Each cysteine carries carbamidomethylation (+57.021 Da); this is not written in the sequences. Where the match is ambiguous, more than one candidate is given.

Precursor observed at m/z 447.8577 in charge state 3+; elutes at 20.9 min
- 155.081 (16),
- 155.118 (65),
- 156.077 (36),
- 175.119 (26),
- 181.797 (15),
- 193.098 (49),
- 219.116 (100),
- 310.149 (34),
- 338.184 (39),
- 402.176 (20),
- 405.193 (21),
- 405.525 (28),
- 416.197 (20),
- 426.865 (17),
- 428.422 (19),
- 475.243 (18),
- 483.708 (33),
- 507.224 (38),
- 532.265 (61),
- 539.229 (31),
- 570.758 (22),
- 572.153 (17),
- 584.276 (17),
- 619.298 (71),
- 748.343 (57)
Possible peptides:
- M(ox)VEAM(ox)ESGHYR (confident)
Modifications: oxidation on M1 and oxidation on M5
Molecular formula: C54H84N16O20S2
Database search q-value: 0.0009
Source protein: 2,3-bisphosphoglycerate-independent phosphoglycerate mutase (BV898_00053, A0A1W0XEJ5)
Residues: 387-397
Protein's organism: Hypsibius exemplaris
Residues whose order the peaks leave open: M1-E3, A4-M5
Matched peaks:
- 155.081 (16) = ?,
- 155.118 (65) = ?,
- 156.077 (36) = ?,
- 175.119 (26) = y1,
- 181.797 (15) = ?,
- 193.098 (49) = ?,
- 219.116 (100) = a2,
- 310.149 (34) = y5++,
- 338.184 (39) = y2,
- 402.176 (20) = ?,
- 405.193 (21) = ?,
- 405.525 (28) = ?,
- 416.197 (20) = ?,
- 426.865 (17) = ?,
- 428.422 (19) = ?,
- 475.243 (18) = y3,
- 483.708 (33) = y8++,
- 507.224 (38) = ?,
- 532.265 (61) = y4,
- 539.229 (31) = y9-H2O++,
- 570.758 (22) = ?,
- 572.153 (17) = ?,
- 584.276 (17) = ?,
- 619.298 (71) = y5,
- 748.343 (57) = y6

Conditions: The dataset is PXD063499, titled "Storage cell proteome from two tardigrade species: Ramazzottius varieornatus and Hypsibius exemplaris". The study's record names Ramazzottius varieornatus and Hypsibius exemplaris. Storage cells from 100 starved adults per replicate isolated in HBSS, filtered (35 µm), processed with iST kit (lysis, trypsin digestion); nanoLC C18 120 min gradient, Orbitrap Exploris 480 with FAIMS (CV -45/-60), DDA HCD. Experimental condition: material: storage cells; treatment: starved 48 h. Proteins were proteolysed with trypsin. Acquisition details: instrument Orbitrap Exploris 480, fragmentation HCD.